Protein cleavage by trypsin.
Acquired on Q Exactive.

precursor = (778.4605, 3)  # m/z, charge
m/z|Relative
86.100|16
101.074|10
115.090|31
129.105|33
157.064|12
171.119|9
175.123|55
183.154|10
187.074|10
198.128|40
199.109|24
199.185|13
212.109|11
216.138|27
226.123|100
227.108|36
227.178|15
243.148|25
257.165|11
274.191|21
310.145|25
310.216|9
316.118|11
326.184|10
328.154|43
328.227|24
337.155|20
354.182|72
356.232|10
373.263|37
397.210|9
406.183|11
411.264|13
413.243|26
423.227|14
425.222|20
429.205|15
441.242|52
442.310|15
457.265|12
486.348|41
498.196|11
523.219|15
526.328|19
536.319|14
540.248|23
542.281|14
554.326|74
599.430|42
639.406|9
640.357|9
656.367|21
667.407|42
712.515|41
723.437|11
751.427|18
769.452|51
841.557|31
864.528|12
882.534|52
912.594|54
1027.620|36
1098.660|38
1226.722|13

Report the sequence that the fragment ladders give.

The neutral mass of the precursor (m/z 778.4605, 3+) is 2332.360 Da.

y ions, from the C-terminus, starting at water plus a proton (19.018):
y1 175.123: +156.105 = R
y2 274.191: +99.068 = V
y3 373.263: +99.072 = V
y4 486.348: +113.085 = L/I
y5 599.430: +113.082 = L/I
y6 712.515: +113.085 = L/I
y7 841.557: +129.042 = E
y8 912.594: +71.037 = A
y9 1027.620: +115.026 = D
y10 1098.660: +71.040 = A
y11 1226.722: +128.062 = Q
Mass difference, last y ion to MH+: 1106.64 = a stretch of undetermined residues

b series, reading in from the N-terminus, initial value a proton (1.007):
b2 216.138: +215.131 = tentatively K + S, order unknown
b(n) 656.367: +440.229 = a stretch of undetermined residues
b(n) 769.452: +113.085 = L/I
b(n) 882.534: +113.082 = L/I

Across the two ladders, b 882.534 to the complement of y 1226.722: 225.12 = tentatively P + Q, order unknown

The steps fix [215.131][440.229]LL[225.12]QADAELLLVVR, where a mass stands for residues that they leave open. Read L as L or I.

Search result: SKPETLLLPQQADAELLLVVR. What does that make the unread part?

SK weighs 215.127, for the gap of 215.131.
PETL weighs 440.227, for the gap of 440.229.
PQ weighs 225.111, for the gap of 225.12.
Peptide mass: 2332.337 Da (calculated).

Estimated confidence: 99%
Assignments:
101.07 immonium Q
175.12 y1
187.07 internal-AD
198.13 b2-H2O
199.11 b2-NH3
199.19 internal-LL-CO
216.14 b2
226.12 internal-PQ
227.11 internal-PE
227.18 internal-LL
257.17 y2-NH3
274.19 y2
310.15 internal-PET-H2O
310.22 internal-TLL-H2O
316.12 internal-DAE
328.15 internal-PET
328.23 internal-TLL
354.18 internal-PQQ
356.23 y3-NH3
373.26 y3
425.22 internal-PQQA
429.21 internal-DAEL
441.24 internal-PETL
457.27 internal-ETLL
486.35 y4
540.25 internal-PQQAD
554.33 b10 2+
599.43 y5
656.37 b6
667.41 internal-PETLLL
712.52 y6
751.43 b7-H2O
769.45 b7
841.56 y7
864.53 b8-H2O
882.53 b8
912.59 y8
1027.62 y9
1098.66 y10
1226.72 y11